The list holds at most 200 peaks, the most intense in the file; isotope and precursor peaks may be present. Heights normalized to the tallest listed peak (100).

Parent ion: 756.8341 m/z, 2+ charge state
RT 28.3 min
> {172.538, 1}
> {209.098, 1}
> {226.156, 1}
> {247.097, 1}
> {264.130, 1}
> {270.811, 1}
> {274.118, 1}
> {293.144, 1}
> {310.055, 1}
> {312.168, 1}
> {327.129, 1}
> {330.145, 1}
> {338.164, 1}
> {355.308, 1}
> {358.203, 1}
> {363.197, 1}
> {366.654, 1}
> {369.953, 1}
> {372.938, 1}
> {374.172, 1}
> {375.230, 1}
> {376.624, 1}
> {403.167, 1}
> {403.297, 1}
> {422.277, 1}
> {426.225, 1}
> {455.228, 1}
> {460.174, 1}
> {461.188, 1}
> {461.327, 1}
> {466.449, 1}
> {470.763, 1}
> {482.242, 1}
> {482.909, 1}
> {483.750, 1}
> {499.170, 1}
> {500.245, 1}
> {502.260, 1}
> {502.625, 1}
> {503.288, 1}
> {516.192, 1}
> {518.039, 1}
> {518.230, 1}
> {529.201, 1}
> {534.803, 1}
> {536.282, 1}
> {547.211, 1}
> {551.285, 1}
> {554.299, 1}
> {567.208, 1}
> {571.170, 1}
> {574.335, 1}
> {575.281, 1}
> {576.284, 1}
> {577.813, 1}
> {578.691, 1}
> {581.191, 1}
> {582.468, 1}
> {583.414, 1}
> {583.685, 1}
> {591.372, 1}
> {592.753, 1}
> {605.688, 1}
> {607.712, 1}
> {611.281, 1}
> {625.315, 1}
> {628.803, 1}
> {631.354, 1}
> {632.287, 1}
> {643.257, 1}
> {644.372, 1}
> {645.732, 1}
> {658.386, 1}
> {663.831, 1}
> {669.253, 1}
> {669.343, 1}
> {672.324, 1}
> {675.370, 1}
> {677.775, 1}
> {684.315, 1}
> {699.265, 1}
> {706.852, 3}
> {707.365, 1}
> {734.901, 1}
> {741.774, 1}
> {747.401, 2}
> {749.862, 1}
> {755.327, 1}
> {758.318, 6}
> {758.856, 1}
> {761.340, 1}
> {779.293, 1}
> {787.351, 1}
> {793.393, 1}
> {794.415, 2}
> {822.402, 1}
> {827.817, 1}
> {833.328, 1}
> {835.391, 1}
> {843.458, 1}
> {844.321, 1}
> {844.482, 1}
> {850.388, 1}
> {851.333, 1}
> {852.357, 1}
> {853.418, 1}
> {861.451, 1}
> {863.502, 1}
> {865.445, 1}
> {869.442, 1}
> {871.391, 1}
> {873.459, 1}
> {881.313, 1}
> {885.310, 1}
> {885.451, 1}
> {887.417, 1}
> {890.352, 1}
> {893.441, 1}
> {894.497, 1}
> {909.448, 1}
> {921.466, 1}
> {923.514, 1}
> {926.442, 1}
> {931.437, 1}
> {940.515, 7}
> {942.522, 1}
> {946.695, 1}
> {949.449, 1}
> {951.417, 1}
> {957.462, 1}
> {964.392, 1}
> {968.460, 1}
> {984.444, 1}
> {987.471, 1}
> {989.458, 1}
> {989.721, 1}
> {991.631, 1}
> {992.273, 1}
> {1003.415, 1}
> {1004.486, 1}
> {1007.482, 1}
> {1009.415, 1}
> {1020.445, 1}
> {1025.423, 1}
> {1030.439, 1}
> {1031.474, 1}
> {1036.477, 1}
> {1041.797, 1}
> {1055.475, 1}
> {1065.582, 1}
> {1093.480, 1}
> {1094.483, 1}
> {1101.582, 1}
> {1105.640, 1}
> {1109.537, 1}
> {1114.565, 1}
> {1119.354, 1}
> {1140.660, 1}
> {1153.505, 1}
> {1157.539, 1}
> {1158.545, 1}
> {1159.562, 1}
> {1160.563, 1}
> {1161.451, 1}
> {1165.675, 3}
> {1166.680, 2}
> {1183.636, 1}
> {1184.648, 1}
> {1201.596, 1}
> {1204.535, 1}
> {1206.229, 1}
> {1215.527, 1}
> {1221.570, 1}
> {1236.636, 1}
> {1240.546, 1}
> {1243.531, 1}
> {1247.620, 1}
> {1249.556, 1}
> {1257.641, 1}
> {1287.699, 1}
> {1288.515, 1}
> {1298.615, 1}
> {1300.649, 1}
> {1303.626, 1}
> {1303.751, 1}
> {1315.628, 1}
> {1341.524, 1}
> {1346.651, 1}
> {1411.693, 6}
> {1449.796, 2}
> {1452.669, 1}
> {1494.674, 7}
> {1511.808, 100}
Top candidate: QYQGSGGVAM[Oxidation]DVER - about even
Observed mass: 1511.654 Da
Assigned peaks:
a2 264.130
b2-H2O 274.118
b3-NH3 403.167
b4-NH3 460.174
y4-H2O 500.245
b5-NH3 547.211
y12^2 611.281
y7 835.391
y9-H2O 931.437
y9 949.449
y10 1036.477
y11 1093.480
y11+i 1094.483
y12-NH3 1204.535
y12 1221.570

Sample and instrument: Taxonomy: Homo sapiens. Conditions of this sample: material: esophageal biopsy. The proteins had been digested by trypsin. Spectrometer: timsTOF Pro 2.